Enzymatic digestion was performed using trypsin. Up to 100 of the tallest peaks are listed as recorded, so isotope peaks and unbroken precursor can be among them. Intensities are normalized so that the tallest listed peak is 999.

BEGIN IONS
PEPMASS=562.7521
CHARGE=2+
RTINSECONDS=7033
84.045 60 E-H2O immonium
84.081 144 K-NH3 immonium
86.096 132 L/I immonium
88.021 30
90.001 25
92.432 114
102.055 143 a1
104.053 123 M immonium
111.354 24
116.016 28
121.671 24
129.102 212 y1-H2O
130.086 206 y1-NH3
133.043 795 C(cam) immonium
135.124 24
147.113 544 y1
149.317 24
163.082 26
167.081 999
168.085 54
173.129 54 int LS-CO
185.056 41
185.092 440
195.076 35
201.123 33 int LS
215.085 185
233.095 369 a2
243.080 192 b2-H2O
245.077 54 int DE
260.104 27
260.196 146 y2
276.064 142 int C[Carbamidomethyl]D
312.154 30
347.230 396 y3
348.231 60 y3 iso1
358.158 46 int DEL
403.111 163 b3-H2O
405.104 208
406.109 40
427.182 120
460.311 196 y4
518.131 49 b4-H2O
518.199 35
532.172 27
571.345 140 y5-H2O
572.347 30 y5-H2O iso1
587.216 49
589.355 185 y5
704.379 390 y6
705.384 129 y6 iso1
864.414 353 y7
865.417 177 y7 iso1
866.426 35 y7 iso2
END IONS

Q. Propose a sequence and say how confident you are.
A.
* EMC[Carbamidomethyl]DELSIK: very strong, 99%

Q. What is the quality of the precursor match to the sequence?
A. The expected m/z is 562.7517, making the error +0.6 ppm.